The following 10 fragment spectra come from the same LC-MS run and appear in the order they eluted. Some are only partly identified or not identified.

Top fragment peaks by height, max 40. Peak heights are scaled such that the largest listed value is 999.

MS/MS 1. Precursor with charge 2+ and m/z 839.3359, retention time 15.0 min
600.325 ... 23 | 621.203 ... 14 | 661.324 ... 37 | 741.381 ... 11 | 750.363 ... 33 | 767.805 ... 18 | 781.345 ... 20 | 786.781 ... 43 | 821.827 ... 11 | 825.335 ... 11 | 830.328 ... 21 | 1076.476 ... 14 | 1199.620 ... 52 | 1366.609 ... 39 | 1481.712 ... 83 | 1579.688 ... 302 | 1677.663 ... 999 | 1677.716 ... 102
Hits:
#1 S[Phospho]GSS[Phospho]PGLRDGSGTPSR | speculative
#2 SGS[Phospho]S[Phospho]PGLRDGSGTPSR | speculative
Precursor neutral mass: 1676.657 Da
Ion assignments (top candidate): y7 at 661.32, prec-H2O++ at 830.33, y12 at 1199.62, y13 at 1366.61, prec at 1677.66

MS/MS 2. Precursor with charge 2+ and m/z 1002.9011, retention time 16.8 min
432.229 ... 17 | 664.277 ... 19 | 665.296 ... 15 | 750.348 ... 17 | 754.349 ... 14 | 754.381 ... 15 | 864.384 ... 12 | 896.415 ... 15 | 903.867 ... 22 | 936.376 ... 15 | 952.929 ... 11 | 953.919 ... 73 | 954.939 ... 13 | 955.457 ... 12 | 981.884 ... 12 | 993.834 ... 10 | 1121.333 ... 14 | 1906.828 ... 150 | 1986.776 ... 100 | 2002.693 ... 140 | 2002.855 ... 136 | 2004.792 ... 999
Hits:
#1 DGSGT[Phospho]PSRHS[Phospho]LSGSSPGMK | speculative
#2 DGS[Phospho]GTPSRHS[Phospho]LSGSSPGMK | speculative
#3 DGSGT[Phospho]PS[Phospho]RHSLSGSSPGMK | speculative
#4 DGS[Phospho]GTPS[Phospho]RHSLSGSSPGMK | speculative
Precursor neutral mass: 2003.788 Da
Ion assignments (top candidate): y4 at 432.23, y8 at 750.35, y14++ at 754.35, y18-H2O++ at 936.38, prec-H3PO4++ at 953.92, prec at 2004.79

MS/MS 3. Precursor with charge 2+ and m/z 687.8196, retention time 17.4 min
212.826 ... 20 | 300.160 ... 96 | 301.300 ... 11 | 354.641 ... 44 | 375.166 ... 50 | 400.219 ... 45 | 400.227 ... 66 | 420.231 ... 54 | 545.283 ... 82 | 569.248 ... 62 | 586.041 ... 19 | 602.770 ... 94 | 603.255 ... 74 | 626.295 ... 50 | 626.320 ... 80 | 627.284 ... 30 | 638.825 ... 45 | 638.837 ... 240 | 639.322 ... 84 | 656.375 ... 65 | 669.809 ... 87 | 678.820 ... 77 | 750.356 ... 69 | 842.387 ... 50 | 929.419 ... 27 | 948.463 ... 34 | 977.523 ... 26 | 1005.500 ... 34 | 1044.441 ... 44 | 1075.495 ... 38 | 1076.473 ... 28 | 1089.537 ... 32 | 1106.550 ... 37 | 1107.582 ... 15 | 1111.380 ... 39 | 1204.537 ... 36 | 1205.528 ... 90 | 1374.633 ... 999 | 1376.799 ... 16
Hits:
#1 AVEFSSGAKS[Phospho]PSK | good
#2 AVEFSSGAKSPS[Phospho]K | speculative
Elemental formula: C56H92N15O23P
Calculated monoisotopic mass: 1373.6228 Da
Explained intensity: 54%
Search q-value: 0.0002
Taxon: Homo sapiens
Precursor neutral mass: 1373.625 Da
Ion assignments (top candidate): b3 at 300.16, y4-H3PO4 at 400.22, y11++ at 602.77, y5 at 626.30, prec-H3PO4++ at 638.83, y7-H3PO4 at 656.38, prec-H2O++ at 678.82, y10-H3PO4 at 977.52, b10 at 1044.44, y10 at 1075.50, y11-H3PO4 at 1106.55, y11 at 1204.54, prec at 1374.63

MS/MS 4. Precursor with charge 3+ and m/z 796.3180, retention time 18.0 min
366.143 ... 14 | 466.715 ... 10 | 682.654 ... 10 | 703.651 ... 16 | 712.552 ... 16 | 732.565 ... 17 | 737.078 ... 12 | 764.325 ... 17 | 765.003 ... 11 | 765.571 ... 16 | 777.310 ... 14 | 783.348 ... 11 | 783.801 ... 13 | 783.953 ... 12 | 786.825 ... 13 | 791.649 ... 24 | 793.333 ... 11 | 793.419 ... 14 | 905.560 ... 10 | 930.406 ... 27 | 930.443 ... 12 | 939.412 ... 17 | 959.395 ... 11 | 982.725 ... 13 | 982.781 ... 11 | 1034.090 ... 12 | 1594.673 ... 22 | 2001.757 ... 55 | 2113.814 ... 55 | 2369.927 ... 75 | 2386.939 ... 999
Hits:
#1 GSQIDSHSSNSNY[Phospho]HDSWETR | speculative
#2 GSQIDS[Phospho]HSSNSNYHDSWETR | speculative
#3 GSQIDSHSSNS[Phospho]NYHDSWETR | speculative
#4 GSQIDSHSS[Phospho]NSNYHDSWETR | speculative
Precursor neutral mass: 2385.932 Da
Ion assignments (top candidate): y19+++ at 777.31, y6 at 793.33, y7 at 930.41, y16 at 2001.76, prec at 2386.94

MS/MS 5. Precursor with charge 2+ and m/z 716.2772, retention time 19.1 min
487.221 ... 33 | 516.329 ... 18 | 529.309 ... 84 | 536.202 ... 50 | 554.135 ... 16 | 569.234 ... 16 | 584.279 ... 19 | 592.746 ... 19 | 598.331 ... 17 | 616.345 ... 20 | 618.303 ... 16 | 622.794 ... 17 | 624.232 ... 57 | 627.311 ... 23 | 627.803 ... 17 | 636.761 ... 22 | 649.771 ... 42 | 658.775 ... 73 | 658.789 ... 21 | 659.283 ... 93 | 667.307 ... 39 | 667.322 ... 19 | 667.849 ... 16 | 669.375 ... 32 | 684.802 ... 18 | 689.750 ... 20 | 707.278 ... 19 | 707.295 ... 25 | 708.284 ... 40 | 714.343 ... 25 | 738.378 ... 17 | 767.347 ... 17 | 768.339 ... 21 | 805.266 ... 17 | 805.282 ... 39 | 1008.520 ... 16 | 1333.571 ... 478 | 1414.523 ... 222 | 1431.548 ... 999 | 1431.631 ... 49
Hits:
#1 C[Carbamidomethyl]SLHS[Phospho]AS[Phospho]PASVR | good
Elemental formula: C51H88N18O24P2S
Calculated monoisotopic mass: 1430.5415 Da
Explained intensity: 46%
Taxon: Homo sapiens
Precursor neutral mass: 1430.540 Da
Ion assignments: y9-H3PO4++ at 487.22, y5 at 529.31, y9++ at 536.20, y10++ at 592.75, y6-H3PO4 at 598.33, y7-H3PO4 at 669.38, prec-H2O++ at 707.28, y7 at 767.35, b7-H3PO4 at 805.27, prec at 1431.55

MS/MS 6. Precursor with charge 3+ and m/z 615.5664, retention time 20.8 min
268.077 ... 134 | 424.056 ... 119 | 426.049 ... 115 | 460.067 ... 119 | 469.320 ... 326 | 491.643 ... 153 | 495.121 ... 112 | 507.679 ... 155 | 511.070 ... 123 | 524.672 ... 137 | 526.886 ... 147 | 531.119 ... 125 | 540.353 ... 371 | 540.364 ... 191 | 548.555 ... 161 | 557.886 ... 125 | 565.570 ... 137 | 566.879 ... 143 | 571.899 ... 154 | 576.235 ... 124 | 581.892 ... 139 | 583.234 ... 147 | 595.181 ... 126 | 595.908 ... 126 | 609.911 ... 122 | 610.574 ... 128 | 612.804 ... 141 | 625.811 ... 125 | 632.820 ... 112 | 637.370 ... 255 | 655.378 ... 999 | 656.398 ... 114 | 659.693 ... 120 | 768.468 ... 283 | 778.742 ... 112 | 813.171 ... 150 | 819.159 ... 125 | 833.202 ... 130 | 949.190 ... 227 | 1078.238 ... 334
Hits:
#1 DSSYPYSQSDQS[Phospho]MNR | speculative
#2 DSSYPY[Phospho]SQSDQSMNR | speculative
#3 DSSY[Phospho]PYSQSDQSMNR | speculative
Precursor neutral mass: 1843.677 Da
Ion assignments (top candidate): nothing assigned

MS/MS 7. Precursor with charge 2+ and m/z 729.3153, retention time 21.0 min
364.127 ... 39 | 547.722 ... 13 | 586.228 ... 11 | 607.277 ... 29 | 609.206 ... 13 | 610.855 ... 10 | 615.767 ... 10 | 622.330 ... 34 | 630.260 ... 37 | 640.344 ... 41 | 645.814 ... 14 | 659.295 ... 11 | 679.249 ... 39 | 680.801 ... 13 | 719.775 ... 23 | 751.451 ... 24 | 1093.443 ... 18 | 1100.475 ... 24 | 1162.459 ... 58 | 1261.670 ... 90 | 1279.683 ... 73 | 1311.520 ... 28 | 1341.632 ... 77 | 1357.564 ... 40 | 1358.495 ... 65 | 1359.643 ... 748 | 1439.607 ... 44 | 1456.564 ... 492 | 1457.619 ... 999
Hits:
#1 S[Phospho]RESS[Phospho]PSHGLLK | tentative
#2 S[Phospho]RES[Phospho]SPSHGLLK | speculative
Taxon: Homo sapiens
Precursor neutral mass: 1456.616 Da
Ion assignments (top candidate): b11-H3PO4++ at 607.28, b5-H3PO4 at 609.21, y11++ at 645.81, y7 at 751.45, b11 at 1311.52, prec at 1457.62

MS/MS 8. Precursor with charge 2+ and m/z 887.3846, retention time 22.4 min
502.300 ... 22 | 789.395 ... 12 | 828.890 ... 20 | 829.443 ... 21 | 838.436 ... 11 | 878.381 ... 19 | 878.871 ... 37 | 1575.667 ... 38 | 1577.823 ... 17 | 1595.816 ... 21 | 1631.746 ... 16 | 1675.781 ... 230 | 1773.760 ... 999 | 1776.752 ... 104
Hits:
#1 TPGS[Phospho]RQAS[Phospho]PTEVVER | tentative
#2 T[Phospho]PGSRQAS[Phospho]PTEVVER | speculative
Precursor neutral mass: 1772.755 Da
Ion assignments (top candidate): y4 at 502.30, y7 at 829.44, prec-H2O++ at 878.38, prec-NH3++ at 878.87, y13 at 1575.67, prec at 1773.76

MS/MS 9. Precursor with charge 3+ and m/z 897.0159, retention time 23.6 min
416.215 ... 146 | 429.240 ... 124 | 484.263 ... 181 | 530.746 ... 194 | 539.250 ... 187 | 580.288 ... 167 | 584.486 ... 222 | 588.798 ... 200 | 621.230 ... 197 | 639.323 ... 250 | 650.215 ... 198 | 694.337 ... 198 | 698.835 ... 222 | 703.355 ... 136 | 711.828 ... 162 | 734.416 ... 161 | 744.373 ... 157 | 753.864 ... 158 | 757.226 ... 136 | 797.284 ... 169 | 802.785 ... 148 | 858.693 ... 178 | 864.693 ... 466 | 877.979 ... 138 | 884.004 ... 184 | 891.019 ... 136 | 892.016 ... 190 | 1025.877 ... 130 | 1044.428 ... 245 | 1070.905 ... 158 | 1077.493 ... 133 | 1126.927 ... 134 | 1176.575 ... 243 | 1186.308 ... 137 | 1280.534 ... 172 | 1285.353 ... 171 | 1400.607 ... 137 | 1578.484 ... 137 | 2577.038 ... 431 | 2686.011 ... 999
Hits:
#1 RNNVTNYNTVVETNS[Phospho]DS[Phospho]DDEDK | speculative
#2 RNNVTNYNTVVET[Phospho]NS[Phospho]DSDDEDK | speculative
#3 RNNVTNYNTVVET[Phospho]NSDS[Phospho]DDEDK | speculative
Precursor neutral mass: 2688.026 Da
Ion assignments (top candidate): b4 at 484.26, b9-NH3++ at 530.75, b9++ at 539.25, b10-NH3++ at 580.29, b10++ at 588.80, y5 at 621.23, b12-NH3++ at 694.34, b13-H2O++ at 744.37, y12++ at 757.23, prec-H2O+++ at 891.02, b17-H2O++ at 1025.88, b9 at 1077.49, b10 at 1176.58, y10 at 1285.35

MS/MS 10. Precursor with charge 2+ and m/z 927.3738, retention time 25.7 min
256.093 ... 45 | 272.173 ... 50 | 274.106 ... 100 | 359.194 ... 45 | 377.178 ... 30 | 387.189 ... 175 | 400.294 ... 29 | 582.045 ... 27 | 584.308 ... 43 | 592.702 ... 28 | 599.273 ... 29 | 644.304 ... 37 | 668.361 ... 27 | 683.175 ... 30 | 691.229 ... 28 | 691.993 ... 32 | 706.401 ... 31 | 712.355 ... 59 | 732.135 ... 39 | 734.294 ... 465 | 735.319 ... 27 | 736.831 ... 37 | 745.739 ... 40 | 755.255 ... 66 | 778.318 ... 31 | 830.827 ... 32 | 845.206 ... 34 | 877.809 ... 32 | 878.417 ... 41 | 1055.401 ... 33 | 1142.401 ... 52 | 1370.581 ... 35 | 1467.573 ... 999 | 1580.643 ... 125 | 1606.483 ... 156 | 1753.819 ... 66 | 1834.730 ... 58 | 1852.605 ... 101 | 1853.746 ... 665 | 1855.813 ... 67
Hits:
#1 DSAIPVES[Phospho]DTDDEGAPR | tentative
#2 DSAIPVESDT[Phospho]DDEGAPR | tentative
Taxon: Homo sapiens
Precursor neutral mass: 1852.733 Da
Ion assignments (top candidate): b3-H2O at 256.09, y2 at 272.17, b3 at 274.11, a4 at 359.19, b4 at 387.19, y6 at 644.30, b7 at 712.36, y13++ at 734.29, y10 at 1142.40, y13 at 1467.57, y14 at 1580.64, prec at 1853.75

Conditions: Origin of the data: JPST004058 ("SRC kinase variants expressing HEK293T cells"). The specimen is from Homo sapiens. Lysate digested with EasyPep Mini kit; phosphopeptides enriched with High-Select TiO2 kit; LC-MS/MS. Digestion protease: trypsin.